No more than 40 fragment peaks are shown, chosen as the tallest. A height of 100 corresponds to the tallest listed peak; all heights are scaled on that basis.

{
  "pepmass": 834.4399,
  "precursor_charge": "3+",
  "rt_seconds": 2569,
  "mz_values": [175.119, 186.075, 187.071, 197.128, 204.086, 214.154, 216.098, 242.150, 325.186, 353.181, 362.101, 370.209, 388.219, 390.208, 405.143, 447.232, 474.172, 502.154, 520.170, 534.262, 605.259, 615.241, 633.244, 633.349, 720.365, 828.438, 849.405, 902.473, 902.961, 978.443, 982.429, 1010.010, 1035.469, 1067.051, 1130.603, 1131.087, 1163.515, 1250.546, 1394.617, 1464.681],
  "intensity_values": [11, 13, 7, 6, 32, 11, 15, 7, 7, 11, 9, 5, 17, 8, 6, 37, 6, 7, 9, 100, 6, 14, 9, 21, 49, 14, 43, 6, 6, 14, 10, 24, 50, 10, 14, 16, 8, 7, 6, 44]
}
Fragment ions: y16²⁺ = 902.473, y18²⁺ +SQ = 1010.010, y21²⁺ +GAI = 1130.603, b2 +QL = 242.150, b4 +GA = 370.209, b4-NH3 = 353.181, a2 = 214.154, precursor-H2O³⁺ = 828.438
Top candidate: QLGAISQQGMSVQLRVPHSEHAK (60%)
Precursor neutral mass: 2500.298 Da
Likely interfering peptide: GTMDDISQEEGSSQGEESVSGSQR/3 at m/z 834.02, with y1 = 175.119, y3 = 390.208, b4 = 405.143, y4 = 447.232, b5 = 520.170, y5 = 534.262, y7 = 720.365, y8 = 849.405, y9 = 978.443, y10 = 1035.469, y14 = 1394.617

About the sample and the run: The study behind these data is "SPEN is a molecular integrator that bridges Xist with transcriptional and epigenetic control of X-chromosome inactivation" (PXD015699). Organism of origin: Mus musculus. Sample conditions: material: nuclear extract; extract: GFP-trap immunoprecipitate. Proteins were proteolysed with trypsin. Mass spectrometer: Q Exactive HF-X. Fragmentation method: HCD.